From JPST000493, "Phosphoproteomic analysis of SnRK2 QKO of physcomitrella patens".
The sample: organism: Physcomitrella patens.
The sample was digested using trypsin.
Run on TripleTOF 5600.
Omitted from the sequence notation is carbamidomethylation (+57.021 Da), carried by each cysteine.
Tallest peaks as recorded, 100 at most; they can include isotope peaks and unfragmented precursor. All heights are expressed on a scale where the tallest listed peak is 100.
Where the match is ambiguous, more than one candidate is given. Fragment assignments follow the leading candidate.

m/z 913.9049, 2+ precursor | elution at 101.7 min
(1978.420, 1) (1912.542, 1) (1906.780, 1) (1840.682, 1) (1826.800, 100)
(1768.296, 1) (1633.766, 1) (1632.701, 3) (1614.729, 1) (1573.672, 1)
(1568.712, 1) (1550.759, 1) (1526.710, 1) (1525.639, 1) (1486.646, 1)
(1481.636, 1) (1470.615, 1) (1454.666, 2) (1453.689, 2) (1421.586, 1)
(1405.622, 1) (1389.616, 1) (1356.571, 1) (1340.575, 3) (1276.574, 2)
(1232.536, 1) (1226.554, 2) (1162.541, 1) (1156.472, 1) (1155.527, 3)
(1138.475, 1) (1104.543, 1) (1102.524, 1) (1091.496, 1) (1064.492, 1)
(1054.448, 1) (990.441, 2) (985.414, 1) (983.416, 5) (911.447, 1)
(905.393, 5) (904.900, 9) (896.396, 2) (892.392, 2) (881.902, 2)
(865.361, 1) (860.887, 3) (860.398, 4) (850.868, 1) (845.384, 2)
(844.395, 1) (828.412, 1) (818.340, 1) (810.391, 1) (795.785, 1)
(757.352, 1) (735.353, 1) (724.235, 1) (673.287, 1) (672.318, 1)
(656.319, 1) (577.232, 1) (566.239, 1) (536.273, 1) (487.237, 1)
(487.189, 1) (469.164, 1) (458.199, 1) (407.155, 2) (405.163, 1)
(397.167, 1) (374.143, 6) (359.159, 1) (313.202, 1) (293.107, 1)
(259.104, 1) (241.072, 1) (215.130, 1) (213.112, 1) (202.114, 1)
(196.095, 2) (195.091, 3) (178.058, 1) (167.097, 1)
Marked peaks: nothing assigned
Plausible peptides: no peptide assigned